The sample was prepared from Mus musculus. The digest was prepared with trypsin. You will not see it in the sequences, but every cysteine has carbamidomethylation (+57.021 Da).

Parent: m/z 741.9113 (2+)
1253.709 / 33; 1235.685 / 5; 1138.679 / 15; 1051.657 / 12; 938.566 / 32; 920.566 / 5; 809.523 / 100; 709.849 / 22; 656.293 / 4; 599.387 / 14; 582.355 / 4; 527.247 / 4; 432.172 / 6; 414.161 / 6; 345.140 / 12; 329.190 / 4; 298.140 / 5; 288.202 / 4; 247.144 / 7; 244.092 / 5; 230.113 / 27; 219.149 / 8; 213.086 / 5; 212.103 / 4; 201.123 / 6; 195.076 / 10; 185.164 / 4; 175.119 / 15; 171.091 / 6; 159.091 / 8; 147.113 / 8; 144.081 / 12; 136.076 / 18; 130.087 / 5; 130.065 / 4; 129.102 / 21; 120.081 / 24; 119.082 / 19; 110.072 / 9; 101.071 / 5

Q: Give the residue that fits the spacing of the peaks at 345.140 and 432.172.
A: Spacing 87.032 -> serine (S), residue mass 87.032.

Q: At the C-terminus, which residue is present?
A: Arginine, written R.

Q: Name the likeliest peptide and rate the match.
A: TQDSLEPLPTILR
Estimated probability: 99%

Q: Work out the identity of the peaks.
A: 175.119 is y1 +R, 288.202 is y2 +L, 599.387 is y5 +PTI, 809.523 is y7 +PL, 938.566 is y8 +E, 1051.657 is y9 +L, 1138.679 is y10 +S, 1253.709 is y11 +D, 230.113 is b2 +TQ, 345.140 is b3 +D, 432.172 is b4 +S, 582.355 is y5-NH3, 212.103 is b2-H2O, 213.086 is b2-NH3, 414.161 is b4-H2O, 527.247 is b5-H2O, 656.293 is b6-H2O, 201.123 is internal SL, 244.092 is internal QD, 101.071 is imm. Q

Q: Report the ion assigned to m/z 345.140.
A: That peak, m/z 345.140, is b3: the first 3 residues (TQD), charge 1+.

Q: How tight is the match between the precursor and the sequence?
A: Calc. m/z 741.9118, error -0.6 ppm.

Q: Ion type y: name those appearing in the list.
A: y1, y2, y5, y7, y8, y9, y10 and y11.